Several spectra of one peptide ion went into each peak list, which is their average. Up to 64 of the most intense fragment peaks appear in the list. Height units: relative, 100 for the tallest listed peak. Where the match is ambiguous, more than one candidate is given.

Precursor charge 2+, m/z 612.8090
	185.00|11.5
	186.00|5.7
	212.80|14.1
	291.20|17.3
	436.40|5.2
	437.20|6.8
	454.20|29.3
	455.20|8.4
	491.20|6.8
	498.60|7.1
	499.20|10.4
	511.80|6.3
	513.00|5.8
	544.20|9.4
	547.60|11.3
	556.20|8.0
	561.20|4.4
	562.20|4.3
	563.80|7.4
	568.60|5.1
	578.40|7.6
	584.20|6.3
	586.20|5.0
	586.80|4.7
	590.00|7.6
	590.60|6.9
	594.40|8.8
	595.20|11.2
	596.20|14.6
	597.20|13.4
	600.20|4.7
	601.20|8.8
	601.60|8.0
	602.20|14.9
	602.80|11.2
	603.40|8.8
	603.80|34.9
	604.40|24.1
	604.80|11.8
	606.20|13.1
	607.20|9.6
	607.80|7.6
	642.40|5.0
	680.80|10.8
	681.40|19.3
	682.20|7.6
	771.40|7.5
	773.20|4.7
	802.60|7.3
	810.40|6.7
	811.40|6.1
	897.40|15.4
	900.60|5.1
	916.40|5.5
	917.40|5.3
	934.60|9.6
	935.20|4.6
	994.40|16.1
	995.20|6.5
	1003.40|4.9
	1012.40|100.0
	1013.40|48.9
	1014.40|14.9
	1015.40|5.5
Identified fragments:
291.20  y(3)
454.20  y(4)
681.40  y(6)
810.40  y(7)
897.40  y(8)
1012.40  y(9)
556.20  y(10)²⁺
544.20  b(5)
771.40  b(7)
437.20  y(4)-NH3
994.40  y(9)-H2O
916.40  b(8)-H2O
1003.40  b(9)-H2O
185.00  a(2)
603.80  precursor-H2O²⁺
455.20  y(4) M+1
1013.40  y(9) M+1
Peptide candidates:
  LVDSENLYSGK	confident
Theoretical neutral mass: 1223.6034 Da
Bonds covered: 7 of 10
Residues the ladder does not order: N6-L7, S9-K11

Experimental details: Sampled organism(s): Danio rerio. MS/MS fragmentation: CID. Fragment masses are of low resolution, good to about 0.5 m/z.